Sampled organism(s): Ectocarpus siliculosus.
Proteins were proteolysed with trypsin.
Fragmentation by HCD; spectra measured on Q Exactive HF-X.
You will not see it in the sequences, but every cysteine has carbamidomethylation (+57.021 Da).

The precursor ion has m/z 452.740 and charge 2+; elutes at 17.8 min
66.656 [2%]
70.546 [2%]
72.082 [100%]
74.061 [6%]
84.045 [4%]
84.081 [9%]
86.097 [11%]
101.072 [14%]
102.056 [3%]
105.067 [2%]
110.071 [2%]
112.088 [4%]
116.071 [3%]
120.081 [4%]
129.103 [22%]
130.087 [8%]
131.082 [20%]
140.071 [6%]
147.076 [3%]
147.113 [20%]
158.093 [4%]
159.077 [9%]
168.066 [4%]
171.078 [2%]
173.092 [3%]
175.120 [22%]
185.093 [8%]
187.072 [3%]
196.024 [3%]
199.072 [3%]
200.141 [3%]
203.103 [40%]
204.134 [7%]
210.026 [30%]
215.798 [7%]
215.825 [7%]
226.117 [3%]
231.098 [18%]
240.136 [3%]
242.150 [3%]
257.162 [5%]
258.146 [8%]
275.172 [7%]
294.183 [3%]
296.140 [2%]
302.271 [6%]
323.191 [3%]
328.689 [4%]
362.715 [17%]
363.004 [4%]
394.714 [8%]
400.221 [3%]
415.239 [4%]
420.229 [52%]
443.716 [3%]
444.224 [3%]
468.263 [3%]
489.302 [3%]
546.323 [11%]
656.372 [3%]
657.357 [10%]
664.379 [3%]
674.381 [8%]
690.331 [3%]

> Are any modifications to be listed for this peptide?
No modifications to list.

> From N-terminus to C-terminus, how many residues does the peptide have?
Number of residues: 8.

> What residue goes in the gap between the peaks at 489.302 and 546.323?
Difference 57.021, in line with glycine (G) (residue mass 57.021).

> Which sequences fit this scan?
TEQGTIQK
Reliability: confident, 99%
Also possible: nothing close

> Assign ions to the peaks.
| m/z | ion |
|---|---|
| 203.10 | a2 |
| 129.10 | y1-H2O |
| 147.11 | y1 |
| 231.10 | b2 |
| 101.07 | imm. Q |
| 86.10 | imm. L/I |
| 546.32 | y5 |
| 657.36 | y6-NH3 |
| 84.08 | imm. K-NH3 |
| 674.38 | y6 |
| 130.09 | y1-NH3 |
| 258.15 | y2-NH3 |
| 275.17 | y2 |
| 74.06 | a1 |
| 257.16 | y2-H2O |
| 84.05 | imm. E-H2O |
| 328.69 | y6-H2O^2 |
| 656.37 | y6-H2O |
| 102.06 | imm. E |
| 444.22 | p-NH3^2 |
| 489.30 | y4 |
| 400.22 | int. QGTI |